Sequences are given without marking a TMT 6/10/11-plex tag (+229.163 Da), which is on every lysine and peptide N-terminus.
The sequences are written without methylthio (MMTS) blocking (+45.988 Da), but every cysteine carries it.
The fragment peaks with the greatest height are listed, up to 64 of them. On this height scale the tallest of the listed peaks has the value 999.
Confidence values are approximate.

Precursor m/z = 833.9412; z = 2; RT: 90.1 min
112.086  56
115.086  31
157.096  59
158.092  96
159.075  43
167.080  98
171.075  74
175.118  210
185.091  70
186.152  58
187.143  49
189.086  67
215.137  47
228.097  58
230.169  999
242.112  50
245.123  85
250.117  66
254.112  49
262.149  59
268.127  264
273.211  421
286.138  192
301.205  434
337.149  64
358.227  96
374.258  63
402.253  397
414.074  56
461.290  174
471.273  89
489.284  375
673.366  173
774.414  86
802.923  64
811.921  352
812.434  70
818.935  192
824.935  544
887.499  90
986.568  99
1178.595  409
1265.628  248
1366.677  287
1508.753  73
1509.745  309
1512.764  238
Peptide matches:
1. ATSPSTLVSTGSSSR (99%)
Modified residues: only the fixed ones
Calculated mass: 1665.8736 Da
Mass error: -3.5 ppm
Bond coverage: 9 of 14
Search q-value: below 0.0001
Source protein: Microtubule-associated protein 4 (Map4, Q5M7W5)
Residues: 784-798
Organism: Rattus norvegicus
Residues whose order the peaks leave open: P4-S5, S9-S13
What each peak is: 112.09 Imm-R-NH3; 157.10 internal SP-CO; 158.09 y1-NH3+; 159.08 internal TG; 167.08 internal SP-H2O; 171.08 internal TS-H2O; 175.12 y1+; 185.09 internal SP; 187.14 internal TL-CO; 189.09 internal TS; 215.14 internal TL; 230.17 cleaved tag; 245.12 y2-NH3+; 262.15 y2+; 268.13 internal TSP-H2O; 273.21 a1+; 286.14 internal TSP; 301.21 b1+; 374.26 a2+; 402.25 b2+; 461.29 a3+; 471.27 b3-H2O+; 489.28 b3+; 673.37 b5+; 774.41 b6+; 824.94 prec-H2O++; 887.50 b7+; 986.57 b8+; 1178.60 y12+; 1265.63 y13+; 1366.68 y14+

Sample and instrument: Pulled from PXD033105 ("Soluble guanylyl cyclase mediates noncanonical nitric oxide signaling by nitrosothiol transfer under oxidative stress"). The study covers Mus musculus and Rattus norvegicus. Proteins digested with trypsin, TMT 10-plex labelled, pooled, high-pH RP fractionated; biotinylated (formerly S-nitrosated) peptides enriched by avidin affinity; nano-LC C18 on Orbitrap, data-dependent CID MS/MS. The digestion used trypsin. Recorded on Q Exactive HF.